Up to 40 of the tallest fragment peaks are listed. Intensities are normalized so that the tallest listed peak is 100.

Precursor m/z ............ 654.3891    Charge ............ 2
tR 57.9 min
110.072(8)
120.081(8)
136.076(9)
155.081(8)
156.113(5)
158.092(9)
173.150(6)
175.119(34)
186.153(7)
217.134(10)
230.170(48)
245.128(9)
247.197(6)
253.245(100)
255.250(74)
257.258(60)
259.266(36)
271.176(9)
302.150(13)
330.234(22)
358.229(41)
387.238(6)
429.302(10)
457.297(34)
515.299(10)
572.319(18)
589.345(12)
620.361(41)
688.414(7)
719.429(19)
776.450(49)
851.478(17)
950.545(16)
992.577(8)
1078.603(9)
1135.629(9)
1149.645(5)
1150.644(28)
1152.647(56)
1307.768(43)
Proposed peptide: [+229.1629]-QVYVGPFLR
Reliability: 99%
Modifications: a TMT 6/10/11-plex tag on the N-terminus; Matched intensity: 51%; Bond coverage: 6 of 8; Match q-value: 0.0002; From protein: Polyadenylate-binding protein (KIW84_073253, A0A9D4VN47); Taxon: Pisum sativum; Order not shown by the fragments: P6-L8
Peak assignments: y1 = 175.119 | y5 = 589.345 | y6 = 688.414 | y7 = 851.478 | y8 = 950.545 | b1 = 358.229 | b2 = 457.297 | b3 = 620.361 | b4 = 719.429 | b5 = 776.450 | y1-17 = 158.092 | y2-17 = 271.176 | y4-17 = 515.299 | y5-17 = 572.319 | a1 = 330.234 | a2 = 429.302 | parent = 1307.768 | int. GPF = 302.150 | F immonium = 120.081 | Y immonium = 136.076 | cleaved tag = 230.170

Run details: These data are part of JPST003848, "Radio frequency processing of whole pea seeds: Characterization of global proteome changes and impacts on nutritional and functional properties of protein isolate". The analysed material came from Lathyrus oleraceus subsp. oleraceus. Conditions of this sample: material: seed protein isolate. Proteolysis: trypsin. Instrument of acquisition: Q Exactive.